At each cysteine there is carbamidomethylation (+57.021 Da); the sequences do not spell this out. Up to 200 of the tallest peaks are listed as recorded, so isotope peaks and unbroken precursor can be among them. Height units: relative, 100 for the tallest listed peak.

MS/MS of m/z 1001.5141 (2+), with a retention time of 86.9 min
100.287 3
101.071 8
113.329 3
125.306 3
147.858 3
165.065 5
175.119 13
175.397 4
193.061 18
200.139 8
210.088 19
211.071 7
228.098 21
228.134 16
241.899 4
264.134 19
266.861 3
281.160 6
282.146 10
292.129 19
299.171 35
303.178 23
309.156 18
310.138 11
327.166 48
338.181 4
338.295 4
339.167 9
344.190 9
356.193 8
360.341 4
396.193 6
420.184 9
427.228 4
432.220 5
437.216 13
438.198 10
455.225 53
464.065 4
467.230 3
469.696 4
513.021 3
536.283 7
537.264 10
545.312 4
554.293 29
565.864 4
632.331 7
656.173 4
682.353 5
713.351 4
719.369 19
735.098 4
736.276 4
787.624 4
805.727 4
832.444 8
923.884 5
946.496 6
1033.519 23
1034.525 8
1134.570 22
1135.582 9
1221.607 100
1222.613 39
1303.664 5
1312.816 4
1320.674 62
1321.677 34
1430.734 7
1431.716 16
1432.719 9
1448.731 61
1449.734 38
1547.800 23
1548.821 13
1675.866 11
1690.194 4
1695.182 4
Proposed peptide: [Acetyl]-QGVQVQVSTSNISSLEGAR
Match confidence: firm, 99%
Calculated monoisotopic mass: 2001.0127 Da
Precursor error: +0.5 ppm
Protein match: Fatty acid synthase (FASN, P49327)
Position in protein: 1935-1953
Measured neutral mass: 2001.014 Da
Marked peaks:
1221.607  y12
1320.674  y13
1448.731  y14
455.225  b4
327.166  b3
1222.613  y12 M+1
1449.734  y14 M+1
299.171  a3
1321.677  y13 M+1
554.293  b5
1547.800  y15
303.178  y3
1033.519  y10
1134.570  y11
228.098  b2
210.088  b2-H2O
719.369  y7
309.156  b3-H2O
228.134  VQ internal
1431.716  y14-NH3
175.119  y1
437.216  b4-H2O
310.138  b3-NH3
1675.866  y16
438.198  b4-NH3
537.264  b5-NH3
1432.719  y14-NH3 M+1
1135.582  y11 M+1
832.444  y8
356.193  QVQ internal
200.139  VQ-CO internal
1034.525  y10 M+1
101.071  immonium Q
536.283  b5-H2O
211.071  b2-NH3
632.331  y6
1430.734  y14-H2O
946.496  y9
432.220  y4
682.353  b6
427.228  a4

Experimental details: Sampled organism(s): Homo sapiens. Digested with trypsin. Fragmentation = HCD.